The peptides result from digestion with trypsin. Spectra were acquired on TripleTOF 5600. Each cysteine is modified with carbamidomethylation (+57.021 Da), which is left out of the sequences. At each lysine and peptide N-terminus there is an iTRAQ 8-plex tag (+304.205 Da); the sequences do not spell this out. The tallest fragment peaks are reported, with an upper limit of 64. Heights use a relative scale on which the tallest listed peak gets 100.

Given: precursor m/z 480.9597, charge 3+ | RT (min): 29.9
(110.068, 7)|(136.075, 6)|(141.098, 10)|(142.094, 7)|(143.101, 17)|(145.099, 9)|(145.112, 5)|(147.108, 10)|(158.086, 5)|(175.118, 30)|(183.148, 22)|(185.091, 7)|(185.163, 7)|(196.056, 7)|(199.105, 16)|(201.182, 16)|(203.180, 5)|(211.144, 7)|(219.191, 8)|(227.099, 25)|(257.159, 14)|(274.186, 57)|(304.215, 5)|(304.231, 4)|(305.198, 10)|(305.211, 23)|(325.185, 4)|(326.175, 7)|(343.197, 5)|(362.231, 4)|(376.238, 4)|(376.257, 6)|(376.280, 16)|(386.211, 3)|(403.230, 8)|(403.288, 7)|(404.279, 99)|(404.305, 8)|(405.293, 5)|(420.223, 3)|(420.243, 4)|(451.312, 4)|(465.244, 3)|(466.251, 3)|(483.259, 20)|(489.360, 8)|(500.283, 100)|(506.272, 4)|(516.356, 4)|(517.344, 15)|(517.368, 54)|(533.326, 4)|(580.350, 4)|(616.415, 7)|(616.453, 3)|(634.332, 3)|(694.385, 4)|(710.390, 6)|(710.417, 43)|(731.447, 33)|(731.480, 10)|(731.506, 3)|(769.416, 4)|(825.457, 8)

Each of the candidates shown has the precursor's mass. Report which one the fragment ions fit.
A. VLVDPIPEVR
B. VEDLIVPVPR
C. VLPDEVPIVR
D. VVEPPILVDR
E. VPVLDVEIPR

A fits best.

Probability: 0.99
Peak labels:
- y1, 175.118
- internal-PI-CO, 183.148
- internal-PI, 211.144
- y2-NH3, 257.159
- y2, 274.186
- whole tag, 305.211
- a1, 376.280
- y3-NH3, 386.211
- y3, 403.230
- b1, 404.279
- y4-NH3, 483.259
- y4, 500.283
- b2, 517.368
- y6, 710.417
- b4, 731.447
- y7, 825.457